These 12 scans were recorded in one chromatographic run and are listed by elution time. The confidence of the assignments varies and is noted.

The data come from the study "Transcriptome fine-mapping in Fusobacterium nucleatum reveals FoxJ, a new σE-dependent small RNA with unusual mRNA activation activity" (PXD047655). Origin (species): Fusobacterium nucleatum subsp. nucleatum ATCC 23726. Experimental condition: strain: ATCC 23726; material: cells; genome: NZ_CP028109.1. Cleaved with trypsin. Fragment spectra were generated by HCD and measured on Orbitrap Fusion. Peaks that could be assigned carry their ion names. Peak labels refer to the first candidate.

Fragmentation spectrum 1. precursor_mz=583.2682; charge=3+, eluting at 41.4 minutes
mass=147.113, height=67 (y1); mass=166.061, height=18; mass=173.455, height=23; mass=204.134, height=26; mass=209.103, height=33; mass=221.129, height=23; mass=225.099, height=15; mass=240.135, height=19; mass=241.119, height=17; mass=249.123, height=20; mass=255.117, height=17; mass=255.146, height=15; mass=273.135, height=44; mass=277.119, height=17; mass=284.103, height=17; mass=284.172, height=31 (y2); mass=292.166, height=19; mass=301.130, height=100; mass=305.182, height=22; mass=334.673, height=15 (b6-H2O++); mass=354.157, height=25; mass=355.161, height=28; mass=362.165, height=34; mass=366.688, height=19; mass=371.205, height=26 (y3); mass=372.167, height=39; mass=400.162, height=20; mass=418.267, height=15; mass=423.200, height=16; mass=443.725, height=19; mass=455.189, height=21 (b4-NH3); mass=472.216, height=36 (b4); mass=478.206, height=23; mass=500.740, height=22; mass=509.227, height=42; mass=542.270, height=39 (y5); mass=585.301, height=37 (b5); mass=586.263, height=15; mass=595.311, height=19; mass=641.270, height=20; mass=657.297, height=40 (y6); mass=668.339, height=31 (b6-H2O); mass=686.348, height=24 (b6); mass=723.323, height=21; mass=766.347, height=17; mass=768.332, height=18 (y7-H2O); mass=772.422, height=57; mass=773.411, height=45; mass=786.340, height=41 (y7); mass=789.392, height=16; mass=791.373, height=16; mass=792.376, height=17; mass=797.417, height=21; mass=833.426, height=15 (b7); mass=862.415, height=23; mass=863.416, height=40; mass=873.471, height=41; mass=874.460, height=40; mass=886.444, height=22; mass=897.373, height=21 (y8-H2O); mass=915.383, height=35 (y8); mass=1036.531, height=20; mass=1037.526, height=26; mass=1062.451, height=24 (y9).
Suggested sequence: KN[Deamidated]NNITFEEDGNSHK [low]; or KNNN[Deamidated]ITFEEDGNSHK [very low]; or KNN[Deamidated]NITFEEDGNSHK [very low]
The peaks do not settle the modification site.

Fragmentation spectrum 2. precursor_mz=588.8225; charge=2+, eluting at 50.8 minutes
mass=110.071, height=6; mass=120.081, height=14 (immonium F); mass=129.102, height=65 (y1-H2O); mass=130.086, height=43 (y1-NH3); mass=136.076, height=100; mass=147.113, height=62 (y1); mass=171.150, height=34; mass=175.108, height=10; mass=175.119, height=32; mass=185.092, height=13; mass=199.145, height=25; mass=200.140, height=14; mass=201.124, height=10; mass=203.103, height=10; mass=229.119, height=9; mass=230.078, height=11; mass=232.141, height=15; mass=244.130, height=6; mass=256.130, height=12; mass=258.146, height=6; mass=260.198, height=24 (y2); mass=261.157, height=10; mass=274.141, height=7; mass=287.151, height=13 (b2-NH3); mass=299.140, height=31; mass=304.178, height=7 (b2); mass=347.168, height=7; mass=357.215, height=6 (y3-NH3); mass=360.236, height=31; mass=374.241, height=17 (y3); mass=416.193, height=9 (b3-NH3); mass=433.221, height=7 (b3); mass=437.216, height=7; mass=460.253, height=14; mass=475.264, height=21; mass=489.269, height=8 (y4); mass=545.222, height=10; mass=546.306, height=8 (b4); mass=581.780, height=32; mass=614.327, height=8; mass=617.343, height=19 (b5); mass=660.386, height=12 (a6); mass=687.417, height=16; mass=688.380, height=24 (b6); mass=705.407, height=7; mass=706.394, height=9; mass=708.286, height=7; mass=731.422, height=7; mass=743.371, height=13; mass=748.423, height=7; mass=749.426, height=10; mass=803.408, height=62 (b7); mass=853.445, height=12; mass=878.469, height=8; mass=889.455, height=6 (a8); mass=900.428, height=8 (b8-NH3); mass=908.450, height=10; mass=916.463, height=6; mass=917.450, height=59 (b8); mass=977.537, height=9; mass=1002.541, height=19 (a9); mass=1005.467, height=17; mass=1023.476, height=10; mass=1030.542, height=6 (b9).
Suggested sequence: FREIAAN[Deamidated]NLK [high]
Modified residues: deamidation on N7
Elemental formula: C52H85N15O16
Calculated monoisotopic mass: 1175.6299 Da
Error: +0.5 ppm
Matched intensity: 44%
Bonds covered: 8 of 9
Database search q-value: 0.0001
Residues the ladder does not order: F1-R2

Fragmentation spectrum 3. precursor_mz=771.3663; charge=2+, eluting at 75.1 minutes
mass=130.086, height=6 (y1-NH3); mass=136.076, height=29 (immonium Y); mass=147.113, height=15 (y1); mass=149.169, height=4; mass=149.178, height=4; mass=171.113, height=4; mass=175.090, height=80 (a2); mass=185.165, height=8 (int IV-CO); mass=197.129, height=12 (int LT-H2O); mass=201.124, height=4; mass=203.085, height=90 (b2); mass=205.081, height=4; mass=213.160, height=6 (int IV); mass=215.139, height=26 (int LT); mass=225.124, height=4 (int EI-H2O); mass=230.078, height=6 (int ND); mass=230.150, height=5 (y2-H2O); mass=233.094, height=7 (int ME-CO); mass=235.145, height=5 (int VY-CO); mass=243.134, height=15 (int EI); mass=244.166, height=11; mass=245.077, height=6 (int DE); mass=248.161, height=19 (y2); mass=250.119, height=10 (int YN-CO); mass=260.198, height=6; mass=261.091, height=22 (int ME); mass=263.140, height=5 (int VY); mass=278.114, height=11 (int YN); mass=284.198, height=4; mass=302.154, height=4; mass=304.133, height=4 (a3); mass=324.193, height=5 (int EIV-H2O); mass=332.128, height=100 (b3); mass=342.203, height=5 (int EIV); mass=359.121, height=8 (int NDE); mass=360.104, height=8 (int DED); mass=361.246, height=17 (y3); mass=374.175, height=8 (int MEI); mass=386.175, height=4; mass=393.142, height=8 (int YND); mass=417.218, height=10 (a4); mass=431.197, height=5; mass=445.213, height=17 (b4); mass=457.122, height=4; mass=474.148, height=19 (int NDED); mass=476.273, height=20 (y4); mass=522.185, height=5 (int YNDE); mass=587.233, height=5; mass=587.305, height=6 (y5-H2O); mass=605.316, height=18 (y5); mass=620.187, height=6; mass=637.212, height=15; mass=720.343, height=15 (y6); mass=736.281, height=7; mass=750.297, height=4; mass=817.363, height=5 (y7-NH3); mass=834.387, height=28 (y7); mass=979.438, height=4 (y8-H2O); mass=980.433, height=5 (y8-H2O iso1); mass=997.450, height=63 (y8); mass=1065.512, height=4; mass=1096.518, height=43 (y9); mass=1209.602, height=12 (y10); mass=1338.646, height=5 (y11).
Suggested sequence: AMEIVYNDEDLTK as its M+1 isotope [high]
Modified residues: none
Elemental formula: C66H105N15O25S
Calculated monoisotopic mass: 1539.7127 Da
Matched intensity: 89%
Bonds covered: 11 of 12
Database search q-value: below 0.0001
Residues the ladder does not order: A1-M2

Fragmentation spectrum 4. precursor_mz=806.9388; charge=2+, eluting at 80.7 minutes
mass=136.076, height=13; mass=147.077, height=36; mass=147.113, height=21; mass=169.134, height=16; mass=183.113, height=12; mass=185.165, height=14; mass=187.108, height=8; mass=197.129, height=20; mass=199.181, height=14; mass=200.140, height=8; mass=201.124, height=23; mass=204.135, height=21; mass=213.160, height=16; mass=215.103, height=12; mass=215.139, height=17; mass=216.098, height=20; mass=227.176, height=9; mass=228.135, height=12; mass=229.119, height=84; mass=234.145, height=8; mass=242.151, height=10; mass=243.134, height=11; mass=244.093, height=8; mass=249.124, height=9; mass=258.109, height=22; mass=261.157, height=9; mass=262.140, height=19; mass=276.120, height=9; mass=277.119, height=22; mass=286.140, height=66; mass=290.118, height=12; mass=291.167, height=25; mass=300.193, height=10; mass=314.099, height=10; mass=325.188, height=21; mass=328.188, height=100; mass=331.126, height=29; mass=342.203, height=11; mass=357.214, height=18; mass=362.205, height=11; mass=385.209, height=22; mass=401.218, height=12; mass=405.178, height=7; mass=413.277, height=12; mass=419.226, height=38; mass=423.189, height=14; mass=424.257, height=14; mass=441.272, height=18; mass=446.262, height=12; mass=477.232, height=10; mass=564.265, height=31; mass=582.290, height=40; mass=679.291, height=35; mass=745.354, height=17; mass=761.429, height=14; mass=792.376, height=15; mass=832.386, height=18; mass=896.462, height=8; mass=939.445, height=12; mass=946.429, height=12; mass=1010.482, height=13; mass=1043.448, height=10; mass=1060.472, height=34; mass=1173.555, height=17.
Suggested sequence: unassigned

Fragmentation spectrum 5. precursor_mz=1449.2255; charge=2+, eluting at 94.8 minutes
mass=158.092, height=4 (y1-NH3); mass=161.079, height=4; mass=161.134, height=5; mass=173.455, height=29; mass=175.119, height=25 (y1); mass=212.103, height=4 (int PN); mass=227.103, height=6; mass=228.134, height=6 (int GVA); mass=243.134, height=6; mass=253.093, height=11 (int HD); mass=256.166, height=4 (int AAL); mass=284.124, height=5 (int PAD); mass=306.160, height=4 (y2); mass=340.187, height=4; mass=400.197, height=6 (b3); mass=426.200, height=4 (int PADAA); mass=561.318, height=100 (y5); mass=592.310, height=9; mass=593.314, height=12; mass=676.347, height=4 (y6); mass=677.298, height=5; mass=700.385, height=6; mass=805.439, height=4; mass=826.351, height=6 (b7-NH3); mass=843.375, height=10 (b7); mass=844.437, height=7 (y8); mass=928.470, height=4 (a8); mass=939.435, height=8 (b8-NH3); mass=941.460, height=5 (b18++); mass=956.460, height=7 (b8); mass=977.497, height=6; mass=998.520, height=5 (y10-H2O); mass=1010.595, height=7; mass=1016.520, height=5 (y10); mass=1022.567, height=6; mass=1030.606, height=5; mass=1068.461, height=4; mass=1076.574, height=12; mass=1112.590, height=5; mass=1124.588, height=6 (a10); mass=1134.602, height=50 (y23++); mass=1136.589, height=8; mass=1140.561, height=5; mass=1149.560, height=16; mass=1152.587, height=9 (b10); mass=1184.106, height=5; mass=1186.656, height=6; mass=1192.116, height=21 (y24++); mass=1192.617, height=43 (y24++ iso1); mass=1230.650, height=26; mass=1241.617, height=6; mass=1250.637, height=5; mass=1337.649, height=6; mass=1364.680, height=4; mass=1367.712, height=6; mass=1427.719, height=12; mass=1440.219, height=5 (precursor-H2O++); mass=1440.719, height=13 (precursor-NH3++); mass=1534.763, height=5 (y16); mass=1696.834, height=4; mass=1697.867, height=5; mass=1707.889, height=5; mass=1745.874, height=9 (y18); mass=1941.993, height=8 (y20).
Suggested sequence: YVHDN[Deamidated]GRLPVPNFSAGGVATPADAALMR [low]

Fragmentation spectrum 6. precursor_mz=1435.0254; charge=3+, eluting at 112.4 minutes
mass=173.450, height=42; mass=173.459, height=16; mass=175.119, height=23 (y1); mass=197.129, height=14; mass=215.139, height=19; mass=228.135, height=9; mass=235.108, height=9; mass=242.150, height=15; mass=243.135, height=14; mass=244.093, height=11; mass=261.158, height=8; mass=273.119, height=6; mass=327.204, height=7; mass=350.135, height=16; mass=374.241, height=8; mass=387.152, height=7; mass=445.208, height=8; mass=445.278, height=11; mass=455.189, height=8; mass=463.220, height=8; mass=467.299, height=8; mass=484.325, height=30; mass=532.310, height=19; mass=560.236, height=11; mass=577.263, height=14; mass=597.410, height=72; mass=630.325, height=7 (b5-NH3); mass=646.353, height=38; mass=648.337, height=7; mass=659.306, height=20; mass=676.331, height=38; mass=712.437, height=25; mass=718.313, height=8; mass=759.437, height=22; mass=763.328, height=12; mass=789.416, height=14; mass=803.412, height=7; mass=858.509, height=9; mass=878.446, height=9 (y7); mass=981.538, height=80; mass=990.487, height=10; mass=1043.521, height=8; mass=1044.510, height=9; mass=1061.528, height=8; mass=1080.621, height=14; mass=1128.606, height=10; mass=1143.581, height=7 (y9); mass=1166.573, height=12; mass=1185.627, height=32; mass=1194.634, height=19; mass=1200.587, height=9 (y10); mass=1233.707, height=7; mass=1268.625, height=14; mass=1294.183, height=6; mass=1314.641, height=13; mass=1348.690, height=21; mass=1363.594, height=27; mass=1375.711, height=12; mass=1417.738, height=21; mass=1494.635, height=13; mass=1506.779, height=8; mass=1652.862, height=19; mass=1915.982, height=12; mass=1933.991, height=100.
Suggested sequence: EKELFNKLNGIGNNEATLFYQATDEMMGHQYANVQQR as its M+1 isotope [low]; or EKELFNKLN[Deamidated]GIGNNEATLFYQATDEMMGHQYANVQQR [very low]
Either deamidation, or the instrument picked a heavier isotope.

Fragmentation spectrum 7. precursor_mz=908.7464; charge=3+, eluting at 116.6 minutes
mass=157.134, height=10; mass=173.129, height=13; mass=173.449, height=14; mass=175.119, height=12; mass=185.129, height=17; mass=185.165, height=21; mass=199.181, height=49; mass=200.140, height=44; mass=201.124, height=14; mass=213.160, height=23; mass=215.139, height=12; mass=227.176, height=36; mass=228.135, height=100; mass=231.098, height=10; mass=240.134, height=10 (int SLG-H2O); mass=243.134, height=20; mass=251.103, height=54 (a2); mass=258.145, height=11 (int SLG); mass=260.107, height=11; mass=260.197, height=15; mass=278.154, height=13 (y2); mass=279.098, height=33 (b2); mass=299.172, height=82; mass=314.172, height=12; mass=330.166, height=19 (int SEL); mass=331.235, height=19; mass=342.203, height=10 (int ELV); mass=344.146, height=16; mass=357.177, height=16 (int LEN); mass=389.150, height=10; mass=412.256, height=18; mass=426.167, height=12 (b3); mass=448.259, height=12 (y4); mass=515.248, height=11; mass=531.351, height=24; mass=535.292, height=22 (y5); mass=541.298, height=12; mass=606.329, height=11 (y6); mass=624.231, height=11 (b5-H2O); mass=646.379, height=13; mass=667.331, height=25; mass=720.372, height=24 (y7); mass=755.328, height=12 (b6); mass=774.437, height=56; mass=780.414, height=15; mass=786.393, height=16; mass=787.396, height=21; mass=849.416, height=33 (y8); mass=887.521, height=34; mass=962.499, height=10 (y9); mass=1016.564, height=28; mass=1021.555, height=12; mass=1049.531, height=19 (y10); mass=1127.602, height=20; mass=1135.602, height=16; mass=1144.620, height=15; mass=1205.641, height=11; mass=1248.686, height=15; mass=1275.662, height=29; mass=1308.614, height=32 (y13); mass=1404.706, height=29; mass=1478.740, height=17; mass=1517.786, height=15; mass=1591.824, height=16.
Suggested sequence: DYFSELVC[Carbamidomethyl]SNSLGSDSLENASGLMK as its M+1 isotope [fairly high]
Modified residues: carbamidomethylation on C8
Elemental formula: C114H179N29O44S2
Calculated monoisotopic mass: 2722.2102 Da
Matched intensity: 26%
Bonds covered: 12 of 24
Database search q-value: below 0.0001
Residues the ladder does not order: D1-Y2, S4-L6, V7-L12, G13-D15, G22-L23, M24-K25

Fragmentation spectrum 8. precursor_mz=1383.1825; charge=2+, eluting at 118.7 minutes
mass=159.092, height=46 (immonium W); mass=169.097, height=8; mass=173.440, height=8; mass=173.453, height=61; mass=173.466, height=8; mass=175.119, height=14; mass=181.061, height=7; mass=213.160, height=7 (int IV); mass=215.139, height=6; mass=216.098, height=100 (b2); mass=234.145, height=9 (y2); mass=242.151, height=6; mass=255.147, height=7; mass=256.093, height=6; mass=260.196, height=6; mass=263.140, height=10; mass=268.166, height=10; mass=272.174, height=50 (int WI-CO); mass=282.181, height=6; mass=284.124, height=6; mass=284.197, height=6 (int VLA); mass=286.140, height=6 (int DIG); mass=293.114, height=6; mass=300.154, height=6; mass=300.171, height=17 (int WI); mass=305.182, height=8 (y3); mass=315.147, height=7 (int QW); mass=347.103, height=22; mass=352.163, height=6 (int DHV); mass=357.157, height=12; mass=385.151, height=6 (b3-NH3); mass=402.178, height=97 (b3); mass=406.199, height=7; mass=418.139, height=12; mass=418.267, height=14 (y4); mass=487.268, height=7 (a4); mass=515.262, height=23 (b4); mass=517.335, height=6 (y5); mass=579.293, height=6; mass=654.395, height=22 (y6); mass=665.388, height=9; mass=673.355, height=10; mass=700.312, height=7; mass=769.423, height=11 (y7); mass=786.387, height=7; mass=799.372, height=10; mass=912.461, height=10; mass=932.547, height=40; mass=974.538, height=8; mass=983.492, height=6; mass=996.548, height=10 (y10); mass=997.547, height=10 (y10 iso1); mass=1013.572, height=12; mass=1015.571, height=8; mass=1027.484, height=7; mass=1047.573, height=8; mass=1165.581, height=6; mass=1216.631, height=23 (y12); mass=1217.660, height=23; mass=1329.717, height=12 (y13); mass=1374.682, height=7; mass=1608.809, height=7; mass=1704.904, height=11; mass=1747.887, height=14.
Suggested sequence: SQWIVGGDGWAYDIGYGGLDHVLASK as its M+1 isotope [fairly high]
Modified residues: none
Elemental formula: C127H182N32O38
Calculated monoisotopic mass: 2763.3293 Da
Matched intensity: 53%
Bonds covered: 12 of 25
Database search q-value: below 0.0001
Residues the ladder does not order: S1-Q2, V5-D13, G15-Y16, G17-L19, S25-K26

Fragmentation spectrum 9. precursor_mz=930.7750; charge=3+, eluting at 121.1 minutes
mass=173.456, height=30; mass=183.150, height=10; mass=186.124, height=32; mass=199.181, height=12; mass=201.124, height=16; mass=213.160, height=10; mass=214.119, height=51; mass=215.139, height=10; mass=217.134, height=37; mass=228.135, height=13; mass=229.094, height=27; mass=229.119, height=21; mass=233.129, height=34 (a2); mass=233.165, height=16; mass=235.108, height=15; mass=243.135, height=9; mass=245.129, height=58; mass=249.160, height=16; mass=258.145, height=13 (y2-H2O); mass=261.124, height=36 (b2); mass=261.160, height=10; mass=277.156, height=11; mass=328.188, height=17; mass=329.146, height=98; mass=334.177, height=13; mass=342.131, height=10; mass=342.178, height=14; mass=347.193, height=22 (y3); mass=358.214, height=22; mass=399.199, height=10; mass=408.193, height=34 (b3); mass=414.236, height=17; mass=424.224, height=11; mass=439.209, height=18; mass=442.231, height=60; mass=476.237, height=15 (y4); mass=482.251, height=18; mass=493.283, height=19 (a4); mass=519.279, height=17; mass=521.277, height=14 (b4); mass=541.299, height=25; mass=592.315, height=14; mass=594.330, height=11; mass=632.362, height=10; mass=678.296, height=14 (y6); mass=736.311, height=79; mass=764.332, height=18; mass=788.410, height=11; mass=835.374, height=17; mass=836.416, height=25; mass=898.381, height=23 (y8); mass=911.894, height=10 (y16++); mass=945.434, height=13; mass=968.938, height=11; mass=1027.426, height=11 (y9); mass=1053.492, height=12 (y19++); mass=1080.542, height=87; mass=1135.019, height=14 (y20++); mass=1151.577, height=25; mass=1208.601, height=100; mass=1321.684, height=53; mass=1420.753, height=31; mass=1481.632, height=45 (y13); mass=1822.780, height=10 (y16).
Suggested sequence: YPFIYAVIGFHPDEIEGYSDEAEK as its M+1 isotope [fairly high]
Modified residues: none
Elemental formula: C131H181N27O41
Calculated monoisotopic mass: 2788.2908 Da
Matched intensity: 21%
Bonds covered: 11 of 23
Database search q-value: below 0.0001
Residues the ladder does not order: Y1-P2, A6-I8, G9-H11, P12-I15, G17-Y18, S19-D20, A22-K24

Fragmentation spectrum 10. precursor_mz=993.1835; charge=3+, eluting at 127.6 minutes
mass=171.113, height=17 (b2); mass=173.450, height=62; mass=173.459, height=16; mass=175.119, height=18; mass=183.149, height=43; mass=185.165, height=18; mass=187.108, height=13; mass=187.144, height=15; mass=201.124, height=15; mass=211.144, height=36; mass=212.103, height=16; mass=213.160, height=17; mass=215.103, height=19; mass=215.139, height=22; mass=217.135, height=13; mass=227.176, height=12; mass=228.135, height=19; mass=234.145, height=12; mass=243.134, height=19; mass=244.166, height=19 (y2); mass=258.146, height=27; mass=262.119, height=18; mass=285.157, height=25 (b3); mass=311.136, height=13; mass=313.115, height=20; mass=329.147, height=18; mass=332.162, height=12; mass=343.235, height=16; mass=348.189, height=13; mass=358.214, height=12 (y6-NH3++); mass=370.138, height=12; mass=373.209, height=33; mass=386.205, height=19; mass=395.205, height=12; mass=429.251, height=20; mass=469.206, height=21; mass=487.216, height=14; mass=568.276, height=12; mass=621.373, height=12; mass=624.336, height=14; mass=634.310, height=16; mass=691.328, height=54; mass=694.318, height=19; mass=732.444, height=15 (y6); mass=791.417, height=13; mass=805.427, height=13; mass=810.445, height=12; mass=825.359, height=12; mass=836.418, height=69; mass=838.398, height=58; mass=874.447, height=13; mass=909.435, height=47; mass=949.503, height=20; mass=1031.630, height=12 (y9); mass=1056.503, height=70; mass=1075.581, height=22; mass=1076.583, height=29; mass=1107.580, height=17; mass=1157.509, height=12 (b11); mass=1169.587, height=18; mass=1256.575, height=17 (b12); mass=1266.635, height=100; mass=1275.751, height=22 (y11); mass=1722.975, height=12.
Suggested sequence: IGNFMN[Deamidated]GEVHGVPTFTPFSVIFNVKPK [medium]

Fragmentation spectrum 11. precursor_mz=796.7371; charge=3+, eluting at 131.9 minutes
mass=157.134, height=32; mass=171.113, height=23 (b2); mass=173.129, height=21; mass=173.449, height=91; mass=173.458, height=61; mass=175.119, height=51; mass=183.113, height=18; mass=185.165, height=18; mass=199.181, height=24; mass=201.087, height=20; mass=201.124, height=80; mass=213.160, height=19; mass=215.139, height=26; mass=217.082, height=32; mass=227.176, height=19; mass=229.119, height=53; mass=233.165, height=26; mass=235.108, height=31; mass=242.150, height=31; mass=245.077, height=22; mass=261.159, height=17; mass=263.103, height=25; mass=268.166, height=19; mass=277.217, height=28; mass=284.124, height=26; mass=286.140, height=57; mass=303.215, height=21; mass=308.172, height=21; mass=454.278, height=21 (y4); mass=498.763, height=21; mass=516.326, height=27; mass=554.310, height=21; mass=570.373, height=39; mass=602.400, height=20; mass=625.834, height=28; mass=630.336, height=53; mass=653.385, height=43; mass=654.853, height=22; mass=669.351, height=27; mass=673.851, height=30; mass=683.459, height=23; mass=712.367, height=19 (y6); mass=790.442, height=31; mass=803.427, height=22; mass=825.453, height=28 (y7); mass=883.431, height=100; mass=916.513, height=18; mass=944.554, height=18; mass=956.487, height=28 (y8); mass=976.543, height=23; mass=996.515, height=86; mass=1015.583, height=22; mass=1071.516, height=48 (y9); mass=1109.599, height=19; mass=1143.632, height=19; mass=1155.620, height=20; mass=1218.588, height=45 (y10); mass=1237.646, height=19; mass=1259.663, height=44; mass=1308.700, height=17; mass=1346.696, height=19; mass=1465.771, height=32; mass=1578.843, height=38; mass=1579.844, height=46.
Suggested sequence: GIMNNEITALIFN[Deamidated]MLEEHGIK [fairly high]
Modified residues: deamidation on N13
Elemental formula: C105H170N26O33S2
Calculated monoisotopic mass: 2387.1865 Da
Error: +1.2 ppm
Matched intensity: 10%
Bonds covered: 7 of 20
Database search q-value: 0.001
Residues the ladder does not order: G1-I2, M3-I11, H18-K21

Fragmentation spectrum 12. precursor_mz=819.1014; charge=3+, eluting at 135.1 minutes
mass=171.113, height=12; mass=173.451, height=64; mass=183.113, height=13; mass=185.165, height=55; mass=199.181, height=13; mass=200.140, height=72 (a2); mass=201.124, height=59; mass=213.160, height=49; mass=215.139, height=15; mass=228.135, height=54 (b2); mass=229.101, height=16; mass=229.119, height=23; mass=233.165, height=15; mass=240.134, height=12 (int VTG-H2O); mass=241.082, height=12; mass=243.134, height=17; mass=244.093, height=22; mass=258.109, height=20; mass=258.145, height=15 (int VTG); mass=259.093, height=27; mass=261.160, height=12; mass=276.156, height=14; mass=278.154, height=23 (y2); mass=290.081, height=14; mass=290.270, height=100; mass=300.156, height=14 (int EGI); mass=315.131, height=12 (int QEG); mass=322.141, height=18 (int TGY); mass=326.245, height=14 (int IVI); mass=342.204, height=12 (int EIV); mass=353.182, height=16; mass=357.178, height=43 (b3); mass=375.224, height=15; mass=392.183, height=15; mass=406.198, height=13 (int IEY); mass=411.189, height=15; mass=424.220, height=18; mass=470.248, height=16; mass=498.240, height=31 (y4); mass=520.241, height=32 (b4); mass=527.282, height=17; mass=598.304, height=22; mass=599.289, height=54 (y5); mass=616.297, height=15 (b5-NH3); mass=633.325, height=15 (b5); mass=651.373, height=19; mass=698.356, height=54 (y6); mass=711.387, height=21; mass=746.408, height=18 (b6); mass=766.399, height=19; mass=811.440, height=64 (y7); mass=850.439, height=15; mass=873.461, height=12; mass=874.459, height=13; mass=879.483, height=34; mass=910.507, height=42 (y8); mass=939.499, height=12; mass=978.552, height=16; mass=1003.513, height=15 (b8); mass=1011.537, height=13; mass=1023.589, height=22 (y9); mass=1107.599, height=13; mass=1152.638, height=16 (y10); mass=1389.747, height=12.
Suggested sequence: NIEYLLQEGIEEIVIVTGYMK as its M+1 isotope [high]
Modified residues: none
Elemental formula: C112H180N24O35S
Calculated monoisotopic mass: 2453.2764 Da
Matched intensity: 43%
Bonds covered: 14 of 20
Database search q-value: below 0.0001
Residues the ladder does not order: N1-I2, Q7-E8, G9-E11, G18-Y19, M20-K21